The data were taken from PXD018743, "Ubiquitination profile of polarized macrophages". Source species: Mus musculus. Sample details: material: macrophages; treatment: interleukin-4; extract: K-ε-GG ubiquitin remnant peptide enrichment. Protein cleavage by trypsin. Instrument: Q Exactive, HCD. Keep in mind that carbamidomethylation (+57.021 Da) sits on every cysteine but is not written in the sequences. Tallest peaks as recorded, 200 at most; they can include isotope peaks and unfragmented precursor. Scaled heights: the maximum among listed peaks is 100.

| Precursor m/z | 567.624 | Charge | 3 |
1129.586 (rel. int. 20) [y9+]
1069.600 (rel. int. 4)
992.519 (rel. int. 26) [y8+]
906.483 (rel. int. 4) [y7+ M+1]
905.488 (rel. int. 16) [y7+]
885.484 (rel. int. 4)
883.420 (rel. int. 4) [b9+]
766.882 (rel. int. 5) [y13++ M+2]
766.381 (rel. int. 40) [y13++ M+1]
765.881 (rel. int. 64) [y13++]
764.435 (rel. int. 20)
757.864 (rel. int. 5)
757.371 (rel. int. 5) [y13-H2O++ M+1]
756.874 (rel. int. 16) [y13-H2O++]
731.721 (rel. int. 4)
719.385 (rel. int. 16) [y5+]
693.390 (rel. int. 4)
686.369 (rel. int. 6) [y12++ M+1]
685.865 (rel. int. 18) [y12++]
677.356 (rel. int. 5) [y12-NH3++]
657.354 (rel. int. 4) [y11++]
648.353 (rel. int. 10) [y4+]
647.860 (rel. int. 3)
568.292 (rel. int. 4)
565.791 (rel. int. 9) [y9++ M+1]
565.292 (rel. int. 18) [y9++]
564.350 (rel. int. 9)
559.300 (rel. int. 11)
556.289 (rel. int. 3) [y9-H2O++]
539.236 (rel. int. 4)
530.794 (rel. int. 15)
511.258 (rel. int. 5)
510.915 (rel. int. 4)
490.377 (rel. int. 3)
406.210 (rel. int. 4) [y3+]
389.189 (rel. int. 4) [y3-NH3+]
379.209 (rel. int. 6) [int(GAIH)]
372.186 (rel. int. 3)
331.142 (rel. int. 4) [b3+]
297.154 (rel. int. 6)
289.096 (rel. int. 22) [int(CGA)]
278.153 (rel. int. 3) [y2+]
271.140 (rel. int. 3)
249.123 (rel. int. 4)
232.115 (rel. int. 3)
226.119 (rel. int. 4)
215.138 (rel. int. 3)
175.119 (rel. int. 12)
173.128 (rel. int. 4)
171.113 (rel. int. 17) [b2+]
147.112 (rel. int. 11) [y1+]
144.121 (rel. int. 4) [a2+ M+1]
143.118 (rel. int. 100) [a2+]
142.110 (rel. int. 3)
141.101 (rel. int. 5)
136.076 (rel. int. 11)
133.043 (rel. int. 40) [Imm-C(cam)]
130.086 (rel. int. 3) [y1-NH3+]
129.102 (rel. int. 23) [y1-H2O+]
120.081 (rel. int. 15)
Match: GLCGAIHSSVAK(gg)QMK - firm
Chemical formula: C70H121N23O22S2; Matched intensity: 75%; Bonds covered: 12 of 14; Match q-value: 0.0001; Protein match: ATP synthase F(1) complex subunit gamma, mitochondrial (Atp5f1c, Q91VR2); Organism: Mus musculus